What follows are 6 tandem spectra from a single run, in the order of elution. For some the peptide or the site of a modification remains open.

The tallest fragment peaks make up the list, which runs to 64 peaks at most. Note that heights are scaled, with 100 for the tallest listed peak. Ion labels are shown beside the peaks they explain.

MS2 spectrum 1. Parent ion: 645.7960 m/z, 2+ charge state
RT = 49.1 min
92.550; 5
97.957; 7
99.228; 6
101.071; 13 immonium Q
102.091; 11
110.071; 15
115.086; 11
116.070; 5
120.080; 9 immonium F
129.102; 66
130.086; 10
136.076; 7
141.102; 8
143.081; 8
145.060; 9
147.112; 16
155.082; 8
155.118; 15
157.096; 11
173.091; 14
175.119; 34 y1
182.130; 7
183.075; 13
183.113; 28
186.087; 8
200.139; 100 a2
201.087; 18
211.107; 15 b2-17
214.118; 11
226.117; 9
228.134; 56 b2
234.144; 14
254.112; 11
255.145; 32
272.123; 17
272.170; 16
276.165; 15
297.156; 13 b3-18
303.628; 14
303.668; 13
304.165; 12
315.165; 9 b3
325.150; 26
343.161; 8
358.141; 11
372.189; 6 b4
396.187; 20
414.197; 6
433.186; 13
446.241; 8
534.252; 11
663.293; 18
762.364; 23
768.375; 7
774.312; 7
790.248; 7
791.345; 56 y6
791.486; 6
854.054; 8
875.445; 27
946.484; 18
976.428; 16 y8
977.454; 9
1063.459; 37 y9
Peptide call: NLSGQPN[+0.9840]FPC[+57.0215]R
Confidence: long shot, 30%

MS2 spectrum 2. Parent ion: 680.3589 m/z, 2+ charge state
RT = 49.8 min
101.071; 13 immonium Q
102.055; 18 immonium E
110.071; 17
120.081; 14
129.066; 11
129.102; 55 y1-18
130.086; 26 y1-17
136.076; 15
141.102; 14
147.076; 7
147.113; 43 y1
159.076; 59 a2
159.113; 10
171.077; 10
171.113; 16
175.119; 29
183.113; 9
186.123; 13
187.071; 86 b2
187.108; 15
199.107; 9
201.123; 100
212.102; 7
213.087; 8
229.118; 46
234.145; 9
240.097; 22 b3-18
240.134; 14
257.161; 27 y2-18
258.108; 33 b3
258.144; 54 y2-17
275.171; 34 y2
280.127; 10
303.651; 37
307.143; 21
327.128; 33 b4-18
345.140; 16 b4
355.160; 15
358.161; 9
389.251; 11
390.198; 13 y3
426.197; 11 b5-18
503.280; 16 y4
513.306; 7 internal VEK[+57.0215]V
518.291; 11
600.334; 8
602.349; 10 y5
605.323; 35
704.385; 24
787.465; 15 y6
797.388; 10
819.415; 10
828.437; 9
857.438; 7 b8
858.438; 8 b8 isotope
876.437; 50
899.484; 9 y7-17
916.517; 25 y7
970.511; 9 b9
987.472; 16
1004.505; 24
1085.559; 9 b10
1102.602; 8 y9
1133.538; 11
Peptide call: DAASVEK[+57.0215]VLDQK
Confidence: very likely, 90%
Cleavages seen: 10 of 11
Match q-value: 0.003
Stretches of unproven order: D1-A2

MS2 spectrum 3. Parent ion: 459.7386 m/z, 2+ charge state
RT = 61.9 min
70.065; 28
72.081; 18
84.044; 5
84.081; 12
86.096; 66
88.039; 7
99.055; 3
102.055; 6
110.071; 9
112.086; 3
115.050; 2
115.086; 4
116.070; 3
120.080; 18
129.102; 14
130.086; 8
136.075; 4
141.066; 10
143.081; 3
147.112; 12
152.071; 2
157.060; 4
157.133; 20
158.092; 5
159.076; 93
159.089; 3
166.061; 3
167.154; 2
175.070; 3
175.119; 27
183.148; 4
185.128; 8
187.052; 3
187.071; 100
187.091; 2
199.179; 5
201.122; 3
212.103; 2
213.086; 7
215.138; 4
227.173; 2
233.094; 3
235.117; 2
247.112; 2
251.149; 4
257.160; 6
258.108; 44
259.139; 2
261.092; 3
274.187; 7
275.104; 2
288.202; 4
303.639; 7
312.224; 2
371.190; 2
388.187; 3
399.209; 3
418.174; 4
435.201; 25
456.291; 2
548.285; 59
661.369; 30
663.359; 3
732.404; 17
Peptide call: unknown

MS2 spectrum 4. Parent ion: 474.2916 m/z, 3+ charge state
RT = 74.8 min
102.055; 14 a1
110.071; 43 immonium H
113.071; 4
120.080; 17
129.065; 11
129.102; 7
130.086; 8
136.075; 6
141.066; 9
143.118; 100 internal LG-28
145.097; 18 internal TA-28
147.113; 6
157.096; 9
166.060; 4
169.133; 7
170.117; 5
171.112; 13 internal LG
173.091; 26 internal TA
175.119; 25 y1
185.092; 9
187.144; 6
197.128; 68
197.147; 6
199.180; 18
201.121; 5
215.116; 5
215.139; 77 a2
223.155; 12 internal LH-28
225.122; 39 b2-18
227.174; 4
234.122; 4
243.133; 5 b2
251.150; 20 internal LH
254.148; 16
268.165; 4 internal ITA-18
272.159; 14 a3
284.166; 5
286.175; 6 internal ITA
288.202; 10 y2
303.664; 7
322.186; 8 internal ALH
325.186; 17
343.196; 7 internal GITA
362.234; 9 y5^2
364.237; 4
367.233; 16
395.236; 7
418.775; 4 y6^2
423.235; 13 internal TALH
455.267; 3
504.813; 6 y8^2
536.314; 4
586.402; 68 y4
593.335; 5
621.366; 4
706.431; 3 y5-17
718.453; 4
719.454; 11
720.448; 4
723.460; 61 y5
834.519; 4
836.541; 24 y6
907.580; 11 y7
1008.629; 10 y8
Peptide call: ELGITALHIK[+57.0215]LR
Confidence: likely, 75%

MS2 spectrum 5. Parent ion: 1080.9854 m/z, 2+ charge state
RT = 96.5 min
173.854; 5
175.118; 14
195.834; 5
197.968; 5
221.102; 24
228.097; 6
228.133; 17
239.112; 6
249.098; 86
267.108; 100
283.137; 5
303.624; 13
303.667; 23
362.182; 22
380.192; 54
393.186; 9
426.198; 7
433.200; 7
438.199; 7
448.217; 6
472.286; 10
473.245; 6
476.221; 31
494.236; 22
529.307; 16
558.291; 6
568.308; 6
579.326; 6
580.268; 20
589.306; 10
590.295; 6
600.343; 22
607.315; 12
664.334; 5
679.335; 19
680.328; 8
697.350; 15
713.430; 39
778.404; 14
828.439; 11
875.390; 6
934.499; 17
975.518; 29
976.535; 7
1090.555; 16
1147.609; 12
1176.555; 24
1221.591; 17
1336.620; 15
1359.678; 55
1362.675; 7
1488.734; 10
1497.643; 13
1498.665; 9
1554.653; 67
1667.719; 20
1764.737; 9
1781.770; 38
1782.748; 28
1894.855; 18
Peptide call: no peptide assigned

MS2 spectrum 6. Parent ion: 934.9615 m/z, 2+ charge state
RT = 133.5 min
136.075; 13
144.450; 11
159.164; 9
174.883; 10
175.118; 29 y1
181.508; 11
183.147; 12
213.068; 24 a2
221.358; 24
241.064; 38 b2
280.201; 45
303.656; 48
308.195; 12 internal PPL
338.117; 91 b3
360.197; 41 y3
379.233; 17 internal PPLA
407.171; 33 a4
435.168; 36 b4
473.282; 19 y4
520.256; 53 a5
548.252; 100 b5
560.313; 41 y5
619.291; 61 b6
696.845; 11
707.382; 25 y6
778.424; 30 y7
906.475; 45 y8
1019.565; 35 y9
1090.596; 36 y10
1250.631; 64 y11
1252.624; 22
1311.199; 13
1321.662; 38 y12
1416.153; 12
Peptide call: C[+39.9949]PPPLAC[+57.0215]ALQAFSLGQR
Confidence: likely, 75%

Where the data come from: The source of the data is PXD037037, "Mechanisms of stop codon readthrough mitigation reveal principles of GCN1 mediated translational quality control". The study covers Caenorhabditis elegans and Homo sapiens. Digestion protease: trypsin. The instrument was Q Exactive HF, and the fragmentation method was HCD.